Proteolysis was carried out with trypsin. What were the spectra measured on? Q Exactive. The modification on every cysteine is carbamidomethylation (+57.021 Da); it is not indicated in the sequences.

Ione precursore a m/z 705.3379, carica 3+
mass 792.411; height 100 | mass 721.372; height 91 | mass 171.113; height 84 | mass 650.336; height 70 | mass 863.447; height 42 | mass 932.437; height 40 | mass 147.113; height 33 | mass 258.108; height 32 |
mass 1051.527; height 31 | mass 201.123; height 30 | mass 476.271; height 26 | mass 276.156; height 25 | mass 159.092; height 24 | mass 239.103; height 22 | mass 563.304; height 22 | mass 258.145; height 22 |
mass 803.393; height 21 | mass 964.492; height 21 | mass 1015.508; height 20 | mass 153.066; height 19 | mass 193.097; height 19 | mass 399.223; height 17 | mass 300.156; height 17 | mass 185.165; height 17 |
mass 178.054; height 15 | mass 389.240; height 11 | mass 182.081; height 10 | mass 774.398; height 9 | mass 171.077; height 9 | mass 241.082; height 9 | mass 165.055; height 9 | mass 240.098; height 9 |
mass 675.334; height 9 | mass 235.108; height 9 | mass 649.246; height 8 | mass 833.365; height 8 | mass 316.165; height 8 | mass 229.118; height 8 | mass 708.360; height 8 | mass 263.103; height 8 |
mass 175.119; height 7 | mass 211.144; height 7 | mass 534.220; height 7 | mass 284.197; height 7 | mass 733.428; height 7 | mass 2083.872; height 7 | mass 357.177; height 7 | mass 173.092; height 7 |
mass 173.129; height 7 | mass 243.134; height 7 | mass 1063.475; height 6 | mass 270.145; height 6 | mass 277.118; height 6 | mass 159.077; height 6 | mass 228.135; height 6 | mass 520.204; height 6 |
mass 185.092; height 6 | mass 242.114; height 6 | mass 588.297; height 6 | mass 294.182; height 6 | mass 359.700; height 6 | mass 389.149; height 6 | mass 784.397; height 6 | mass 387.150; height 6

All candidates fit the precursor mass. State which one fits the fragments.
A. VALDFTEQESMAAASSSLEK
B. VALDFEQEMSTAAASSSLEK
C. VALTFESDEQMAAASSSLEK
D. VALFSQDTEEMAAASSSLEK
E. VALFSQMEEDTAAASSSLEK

B, that is, VALDFEQEMSTAAASSSLEK. The b and y ion matches total 12 for A, 18 for B, 11 for C, 11 for D and 12 for E.

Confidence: 99%
Peak assignments: {"147.113": "y1", "276.156": "y2", "389.240": "y3", "476.271": "y4", "563.304": "y5", "650.336": "y6", "721.372": "y7", "792.411": "y8", "863.447": "y9", "964.492": "y10", "1051.527": "y11", "171.113": "b2", "284.197": "b3", "399.223": "b4", "675.334": "b6", "803.393": "b7", "932.437": "b8", "1063.475": "b9", "258.145": "y2-H2O", "774.398": "y8-H2O", "159.077": "internal AS", "173.092": "internal TA", "173.129": "internal SL-CO", "201.123": "internal SL", "229.118": "internal LD", "235.108": "internal DF-CO", "240.098": "internal EQ-H2O", "243.134": "internal LE", "258.108": "internal EQ", "263.103": "internal DF", "277.118": "internal FE", "300.156": "internal ALD", "387.150": "internal EQE", "389.149": "internal QEM", "520.204": "internal DFEQ", "534.220": "internal FEQE"}